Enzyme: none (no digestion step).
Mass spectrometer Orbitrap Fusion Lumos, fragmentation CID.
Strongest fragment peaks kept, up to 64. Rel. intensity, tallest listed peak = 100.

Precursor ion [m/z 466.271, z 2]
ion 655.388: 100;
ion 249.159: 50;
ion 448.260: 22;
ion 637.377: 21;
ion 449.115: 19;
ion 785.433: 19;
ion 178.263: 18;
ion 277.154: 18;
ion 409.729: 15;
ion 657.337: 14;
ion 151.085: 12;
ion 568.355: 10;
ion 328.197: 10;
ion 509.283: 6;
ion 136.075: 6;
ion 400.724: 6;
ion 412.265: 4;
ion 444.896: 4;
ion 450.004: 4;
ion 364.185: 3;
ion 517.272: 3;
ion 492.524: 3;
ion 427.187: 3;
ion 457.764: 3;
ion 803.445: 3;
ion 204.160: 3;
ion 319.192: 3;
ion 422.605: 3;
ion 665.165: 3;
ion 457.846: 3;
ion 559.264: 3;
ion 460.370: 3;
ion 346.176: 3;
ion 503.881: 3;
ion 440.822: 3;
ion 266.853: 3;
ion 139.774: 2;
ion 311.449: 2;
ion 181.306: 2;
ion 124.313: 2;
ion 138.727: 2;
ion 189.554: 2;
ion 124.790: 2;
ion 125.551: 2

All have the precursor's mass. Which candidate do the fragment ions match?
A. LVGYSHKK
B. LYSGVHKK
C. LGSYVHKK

Answer: B

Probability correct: 0.99
Fragment annotation: 136.08 -> imm(Y), 249.16 -> a2, 277.15 -> b2, 319.19 -> y6-H2O²⁺, 328.20 -> y6²⁺, 346.18 -> b3-H2O, 364.19 -> b3, 400.72 -> y7-H2O²⁺, 409.73 -> y7²⁺, 412.27 -> y3, 568.36 -> y5, 637.38 -> y6-H2O, 655.39 -> y6, 657.34 -> b6, 785.43 -> b7